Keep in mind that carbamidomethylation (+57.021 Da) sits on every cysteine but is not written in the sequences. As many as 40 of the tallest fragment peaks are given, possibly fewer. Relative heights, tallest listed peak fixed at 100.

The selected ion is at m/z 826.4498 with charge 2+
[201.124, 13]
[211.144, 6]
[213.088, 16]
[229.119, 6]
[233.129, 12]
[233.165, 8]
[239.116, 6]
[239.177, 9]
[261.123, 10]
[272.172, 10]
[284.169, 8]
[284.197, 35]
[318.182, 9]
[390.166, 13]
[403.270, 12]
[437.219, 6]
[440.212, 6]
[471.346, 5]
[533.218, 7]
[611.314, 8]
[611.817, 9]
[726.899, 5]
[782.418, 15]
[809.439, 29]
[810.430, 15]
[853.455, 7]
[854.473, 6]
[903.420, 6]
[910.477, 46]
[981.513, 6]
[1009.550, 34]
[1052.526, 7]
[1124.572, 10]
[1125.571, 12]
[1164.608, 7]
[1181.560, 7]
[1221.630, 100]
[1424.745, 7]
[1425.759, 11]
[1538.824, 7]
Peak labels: int. LP (211.144), int. PD (213.088), y2 (272.172), b3 (284.197), int. GLF (318.182), int. PDVGA (440.212), y11++ (611.314), y11++ isotope (611.817), y6 (782.418), y7 (853.455), y8 (910.477), y9 (1009.550), y10 (1124.572), y10 isotope (1125.571), y11 (1221.630)
Interpretation: IGLFPDVGASYFLPR
Conf.: 0.99
Molecular formula: C80H118N18O20
Calculated mass: 1650.8770 Da
Precursor error: +4.9 ppm
Intensity explained: 59%
Bonds covered: 8 of 14
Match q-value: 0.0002
Observed mass: 1650.885 Da

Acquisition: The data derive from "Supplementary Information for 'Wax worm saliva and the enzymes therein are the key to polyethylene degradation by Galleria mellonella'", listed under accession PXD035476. The sample was sourced from Galleria mellonella. Sample details: material: saliva; time: larva; medium: beeswax. Digestion protease: trypsin. Acquired on Q Exactive HF.